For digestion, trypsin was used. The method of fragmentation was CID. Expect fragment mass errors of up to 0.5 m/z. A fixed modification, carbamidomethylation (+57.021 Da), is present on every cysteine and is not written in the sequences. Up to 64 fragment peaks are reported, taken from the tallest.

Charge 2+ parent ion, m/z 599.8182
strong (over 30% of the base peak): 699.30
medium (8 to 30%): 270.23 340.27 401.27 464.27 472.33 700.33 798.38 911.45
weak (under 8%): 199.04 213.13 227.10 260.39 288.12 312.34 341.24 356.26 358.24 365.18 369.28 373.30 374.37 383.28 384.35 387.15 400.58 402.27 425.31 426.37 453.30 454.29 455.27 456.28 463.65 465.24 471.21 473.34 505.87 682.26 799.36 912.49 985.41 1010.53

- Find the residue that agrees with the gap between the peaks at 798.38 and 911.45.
  The residue mass of leucine or isoleucine (L/I) is 113.08, which matches the gap of 113.07.

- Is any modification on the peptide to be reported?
  No, there is none to report.

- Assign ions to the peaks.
  y_6	699.30
y_7	798.38
y_6+i	700.33
b_4	401.27
y_3-H2O	340.27
y_8	911.45
b_3-H2O	270.23
a_5	472.33
a_4	373.30
y_7+i	799.36
b_4-H2O	383.28
b_3	288.12
y_9²⁺	505.87
y_8+i	912.49
b_4+i	402.27
b_4-H2O+i	384.35

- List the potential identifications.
  STVIVPEDPNK 0.99

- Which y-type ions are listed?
  y6, y7, y8 and y9.

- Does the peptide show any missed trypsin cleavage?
  No missed sites.

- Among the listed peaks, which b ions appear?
  b3 and b4.